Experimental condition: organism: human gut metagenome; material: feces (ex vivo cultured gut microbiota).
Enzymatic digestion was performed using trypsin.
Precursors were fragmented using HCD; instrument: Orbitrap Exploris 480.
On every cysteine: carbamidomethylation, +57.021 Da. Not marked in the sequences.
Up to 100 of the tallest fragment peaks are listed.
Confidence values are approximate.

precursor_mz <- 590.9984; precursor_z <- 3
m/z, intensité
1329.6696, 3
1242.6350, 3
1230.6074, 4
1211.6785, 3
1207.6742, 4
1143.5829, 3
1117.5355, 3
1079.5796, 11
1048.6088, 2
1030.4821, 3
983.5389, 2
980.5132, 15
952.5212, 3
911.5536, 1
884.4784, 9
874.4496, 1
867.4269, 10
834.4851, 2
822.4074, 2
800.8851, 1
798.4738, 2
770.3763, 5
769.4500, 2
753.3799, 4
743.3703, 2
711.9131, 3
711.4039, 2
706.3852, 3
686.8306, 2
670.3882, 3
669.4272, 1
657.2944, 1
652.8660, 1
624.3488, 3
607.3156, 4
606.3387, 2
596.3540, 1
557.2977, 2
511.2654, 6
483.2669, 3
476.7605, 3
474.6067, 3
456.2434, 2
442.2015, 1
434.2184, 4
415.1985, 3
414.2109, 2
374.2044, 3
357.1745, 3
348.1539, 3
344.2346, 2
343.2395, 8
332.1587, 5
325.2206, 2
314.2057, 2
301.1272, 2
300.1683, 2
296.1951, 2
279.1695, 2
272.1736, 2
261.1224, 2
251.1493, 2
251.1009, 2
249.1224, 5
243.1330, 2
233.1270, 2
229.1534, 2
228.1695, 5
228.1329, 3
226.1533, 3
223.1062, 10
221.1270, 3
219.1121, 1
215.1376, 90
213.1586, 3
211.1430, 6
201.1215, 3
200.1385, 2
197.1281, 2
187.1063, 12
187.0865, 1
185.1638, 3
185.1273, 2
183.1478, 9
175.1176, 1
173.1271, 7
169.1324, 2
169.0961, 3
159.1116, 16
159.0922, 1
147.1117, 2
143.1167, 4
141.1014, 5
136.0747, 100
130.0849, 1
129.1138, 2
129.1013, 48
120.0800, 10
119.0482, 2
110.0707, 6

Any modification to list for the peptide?
None.

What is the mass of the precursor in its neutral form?
Applying (m/z − 1.00728) × 3 yields 1769.973 Da.

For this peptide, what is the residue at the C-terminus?
It is valine (V).

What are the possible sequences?
VSYPIYHIENIVKPV, 99%

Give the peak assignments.
136.0747 -> imm(Y); 215.1376 -> y(2)+; 159.1116 -> a(2)+; 187.1063 -> b(2)+; 223.1062 -> int. SY-CO; 183.1478 -> int. PI-CO; 343.2395 -> y(3)+; 511.2654 -> int. PIYH; 211.1430 -> int. PI; 110.0707 -> imm(H); 332.1587 -> b(3)-H2O+; 228.1695 -> int. VK; 169.0961 -> b(2)-H2O+; 624.3488 -> int. PIYHI; 374.2044 -> int. YPI; 1329.6696 -> b(11)+; 474.6067 -> y(12)+++; 213.1586 -> int. IV; 1211.6785 -> y(10)+; 226.1533 -> int. KP; 357.1745 -> int. IEN; 185.1638 -> int. IV-CO; 348.1539 -> int. SYP; 228.1329 -> int. NI; 200.1385 -> int. NI-CO; 1048.6088 -> y(9)+; 414.2109 -> int. IYH; 711.4039 -> y(12)++; 197.1281 -> y(2)-H2O+; 301.1272 -> int. YH; 606.3387 -> y(10)++; 325.2206 -> y(3)-H2O+; 798.4738 -> y(7)+; 456.2434 -> int. ENIV; 251.1009 -> int. SY; 251.1493 -> int. HI; 233.1270 -> int. YP-CO; 261.1224 -> int. YP; 243.1330 -> int. IE; 669.4272 -> y(6)+; 911.5536 -> y(8)+